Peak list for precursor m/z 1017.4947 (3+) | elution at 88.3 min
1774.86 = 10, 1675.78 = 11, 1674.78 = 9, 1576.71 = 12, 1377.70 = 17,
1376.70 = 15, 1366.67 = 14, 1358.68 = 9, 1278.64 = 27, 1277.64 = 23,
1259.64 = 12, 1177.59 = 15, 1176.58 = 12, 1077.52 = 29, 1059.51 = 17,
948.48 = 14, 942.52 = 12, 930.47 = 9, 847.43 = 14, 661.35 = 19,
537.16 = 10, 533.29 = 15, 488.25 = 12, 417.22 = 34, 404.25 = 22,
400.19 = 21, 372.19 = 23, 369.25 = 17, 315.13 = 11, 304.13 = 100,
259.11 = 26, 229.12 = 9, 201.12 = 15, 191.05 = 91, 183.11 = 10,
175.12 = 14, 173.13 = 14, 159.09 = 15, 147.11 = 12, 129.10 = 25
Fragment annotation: 147.11 = y1, 404.25 = y4, 533.29 = y5, 661.35 = y6, 847.43 = y7, 948.48 = y8, 1077.52 = y9, 1176.58 = y10, 1277.64 = y11, 1376.70 = y12, 191.05 = b1, 304.13 = b2, 417.22 = b3, 488.25 = b4, 1674.78 = b14, 129.10 = y1-H2O, 930.47 = y8-H2O, 1059.51 = y9-H2O, 1358.68 = y12-H2O, 173.13 = VT-CO internal, 183.11 = VT-H2O internal, 201.12 = VT internal, 229.12 = EV internal, 315.13 = ADQ internal, 159.09 = imm W, 1177.59 = y10 M+1, 1278.64 = y11 M+1, 1377.70 = y12 M+1, 1675.78 = b14 M+1
Sequence: [Carbamyl]-M[Oxidation]LLADQGQSWKEEVVTVETWQEGSLK [confident]
Modifications: carbamylation on the N-terminus and oxidation on M1
Formula: C133H208N34O46S
Calculated monoisotopic mass: 3049.4703 Da
Share of listed intensity explained: 78%
Bond coverage: 14 of 25
Source protein: Glutathione S-transferase P (GSTP1, P09211)
Observed mass: 3049.462 Da
Order not shown by the fragments: D5-V14, G23-L25

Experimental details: The sample under study is from Homo sapiens. Conditions of this sample: clinical group: histologically normal; time: fetal; material: heart; extract: basic reversed-phase peptide fractionation; method: basic reversed-phase fractionation, LTQ Orbitrap Elite; fraction: 04. Peptides were generated by digestion with trypsin. MS/MS fragmentation: HCD.